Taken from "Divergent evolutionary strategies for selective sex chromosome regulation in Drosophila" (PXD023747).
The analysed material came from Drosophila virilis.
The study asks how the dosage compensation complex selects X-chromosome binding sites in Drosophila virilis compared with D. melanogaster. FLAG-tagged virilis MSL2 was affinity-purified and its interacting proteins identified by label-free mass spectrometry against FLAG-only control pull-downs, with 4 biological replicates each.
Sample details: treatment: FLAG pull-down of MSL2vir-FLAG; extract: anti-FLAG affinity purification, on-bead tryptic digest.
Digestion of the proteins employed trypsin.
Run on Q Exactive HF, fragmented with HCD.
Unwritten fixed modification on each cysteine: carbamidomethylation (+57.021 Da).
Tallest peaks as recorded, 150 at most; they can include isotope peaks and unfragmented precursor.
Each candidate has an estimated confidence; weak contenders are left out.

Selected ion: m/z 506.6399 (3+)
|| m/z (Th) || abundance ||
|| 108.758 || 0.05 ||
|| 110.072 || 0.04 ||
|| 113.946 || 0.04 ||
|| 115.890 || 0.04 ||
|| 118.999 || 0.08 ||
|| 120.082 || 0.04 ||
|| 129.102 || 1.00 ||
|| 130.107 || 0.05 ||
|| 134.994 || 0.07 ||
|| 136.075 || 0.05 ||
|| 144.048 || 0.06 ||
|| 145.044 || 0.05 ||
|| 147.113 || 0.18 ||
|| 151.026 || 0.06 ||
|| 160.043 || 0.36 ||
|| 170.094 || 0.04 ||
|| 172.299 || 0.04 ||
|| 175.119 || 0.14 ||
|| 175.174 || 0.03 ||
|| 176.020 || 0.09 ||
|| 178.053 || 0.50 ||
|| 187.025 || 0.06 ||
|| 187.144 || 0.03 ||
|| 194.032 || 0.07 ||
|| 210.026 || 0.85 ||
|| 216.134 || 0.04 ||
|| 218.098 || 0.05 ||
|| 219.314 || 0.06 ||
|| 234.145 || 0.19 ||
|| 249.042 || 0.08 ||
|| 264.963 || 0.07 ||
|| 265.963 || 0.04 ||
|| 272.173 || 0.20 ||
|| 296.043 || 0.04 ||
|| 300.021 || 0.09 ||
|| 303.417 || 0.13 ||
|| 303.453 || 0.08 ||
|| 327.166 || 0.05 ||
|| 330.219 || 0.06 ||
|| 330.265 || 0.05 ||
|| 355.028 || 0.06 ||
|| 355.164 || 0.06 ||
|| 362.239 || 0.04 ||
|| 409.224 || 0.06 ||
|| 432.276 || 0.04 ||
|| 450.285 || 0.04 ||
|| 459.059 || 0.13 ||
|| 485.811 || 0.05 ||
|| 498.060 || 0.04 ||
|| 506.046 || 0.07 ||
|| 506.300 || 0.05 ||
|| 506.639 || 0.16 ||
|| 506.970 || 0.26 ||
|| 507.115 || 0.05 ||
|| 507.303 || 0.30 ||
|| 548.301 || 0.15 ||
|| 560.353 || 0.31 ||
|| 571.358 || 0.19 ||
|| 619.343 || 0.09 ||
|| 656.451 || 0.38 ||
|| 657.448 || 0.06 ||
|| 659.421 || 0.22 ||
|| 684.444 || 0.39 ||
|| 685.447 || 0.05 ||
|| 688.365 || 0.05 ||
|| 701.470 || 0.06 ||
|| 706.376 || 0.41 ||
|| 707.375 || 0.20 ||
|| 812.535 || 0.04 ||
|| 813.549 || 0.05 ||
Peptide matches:
  ITRLSLKSASNLSK (prob. 99%)
Bond coverage: 7 of 13
Ions assigned: y1-H2O (129.102) | y1-H2O+i (130.107) | y1 (147.113) | a2 (187.144) | y2-H2O (216.134) | y2 (234.145) | y8-NH3²⁺ (409.224) | b8²⁺ (450.285) | b9²⁺ (485.811) | p³⁺ (506.639) | p³⁺+i (506.970) | p³⁺+2i (507.303) | y5 (548.301) | b5 (571.358) | y6 (619.343) | a6 (656.451) | a6+i (657.448) | b6 (684.444) | b6+i (685.447) | y7-H2O (688.365) | y7 (706.376) | y7+i (707.375) | b7 (812.535)